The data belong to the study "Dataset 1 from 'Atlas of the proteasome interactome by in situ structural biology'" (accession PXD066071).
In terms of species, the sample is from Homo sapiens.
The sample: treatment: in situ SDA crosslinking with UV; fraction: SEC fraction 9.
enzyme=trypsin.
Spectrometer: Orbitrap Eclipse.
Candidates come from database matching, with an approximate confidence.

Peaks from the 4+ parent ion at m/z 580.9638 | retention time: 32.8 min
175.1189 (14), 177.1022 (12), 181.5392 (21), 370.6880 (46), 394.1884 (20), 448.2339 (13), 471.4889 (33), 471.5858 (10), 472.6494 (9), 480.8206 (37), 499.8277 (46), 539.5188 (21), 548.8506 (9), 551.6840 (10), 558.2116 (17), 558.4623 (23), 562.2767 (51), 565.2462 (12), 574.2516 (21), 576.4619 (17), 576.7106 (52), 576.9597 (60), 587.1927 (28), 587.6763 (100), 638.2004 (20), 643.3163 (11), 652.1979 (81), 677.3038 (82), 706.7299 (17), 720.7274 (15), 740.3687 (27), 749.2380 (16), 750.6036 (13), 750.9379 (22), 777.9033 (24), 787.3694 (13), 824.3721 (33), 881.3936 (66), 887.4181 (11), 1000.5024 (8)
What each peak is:
y1 175.1189
y3 448.2339
y4 562.2767
y9-H2O²⁺ 565.2462
y9²⁺ 574.2516
precursor-H2O⁴⁺ 576.4619
precursor-NH3⁴⁺ 576.7106
precursor-NH3⁴⁺ isotope 576.9597
y5 677.3038
b12²⁺ 720.7274
b13²⁺ 749.2380
y18³⁺ 750.6036
y18³⁺ isotope 750.9379
y6 824.3721
y7 881.3936
Peptide: AGC[Carbamidomethyl]EC[Carbamidomethyl]LNESDEHGFDNC[Carbamidomethyl]LR + a calcium ion in place of two protons (+37.947 Da) (site open), weak
Precursor neutral mass: 2319.826 Da